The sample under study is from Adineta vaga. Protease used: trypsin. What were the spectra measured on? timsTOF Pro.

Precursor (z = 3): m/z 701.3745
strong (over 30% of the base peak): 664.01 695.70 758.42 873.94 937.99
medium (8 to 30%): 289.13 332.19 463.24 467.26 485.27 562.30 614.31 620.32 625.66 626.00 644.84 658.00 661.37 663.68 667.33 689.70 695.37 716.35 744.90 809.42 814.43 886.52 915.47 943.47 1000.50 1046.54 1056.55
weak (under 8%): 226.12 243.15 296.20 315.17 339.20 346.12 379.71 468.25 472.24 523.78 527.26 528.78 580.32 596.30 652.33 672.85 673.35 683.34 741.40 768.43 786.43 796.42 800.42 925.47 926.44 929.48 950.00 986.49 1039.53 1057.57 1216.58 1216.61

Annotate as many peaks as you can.
332.19 y3 | 463.24 y4 | 562.30 y5 | 661.37 y6 | 758.42 y7 | 379.71 y7²⁺ | 886.52 y8 | 1046.54 y9 | 523.78 y9²⁺ | 580.32 y10²⁺ | 644.84 y11²⁺ | 744.90 y13²⁺ | 809.42 y14²⁺ | 873.94 y15²⁺ | 937.99 y16²⁺ | 625.66 y16³⁺ | 663.68 y17³⁺ | 485.27 b4 | 614.31 b5 | 814.43 b7 | 943.47 b8 | 472.24 b8²⁺ | 1056.55 b9 | 528.78 b9²⁺ | 1216.58 b10 | 672.85 b11²⁺ | 950.00 b16²⁺ | 315.17 y3-NH3 | 741.40 y7-NH3 | 800.42 y14-H2O²⁺ | 929.48 y16-NH3²⁺ | 986.49 y17-NH3²⁺ | 339.20 b3-NH3 | 467.26 b4-H2O | 468.25 b4-NH3 | 596.30 b5-H2O | 683.34 b6-H2O | 796.42 b7-H2O | 925.47 b8-H2O | 926.44 b8-NH3 | 1039.53 b9-NH3 | 786.43 a7 | 915.47 a8 | 695.37 prec-H2O³⁺ | 695.70 prec-NH3³⁺ | 243.15 internal-NK | 289.13 internal-C[+57.0215]K | 296.20 internal-PVV | 346.12 internal-EES | 626.00 y16³⁺ M+1 | 673.35 b11²⁺ M+1

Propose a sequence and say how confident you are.
LNKEESIELC[+57.0215]KPVVMQGK
Certainty: 0.99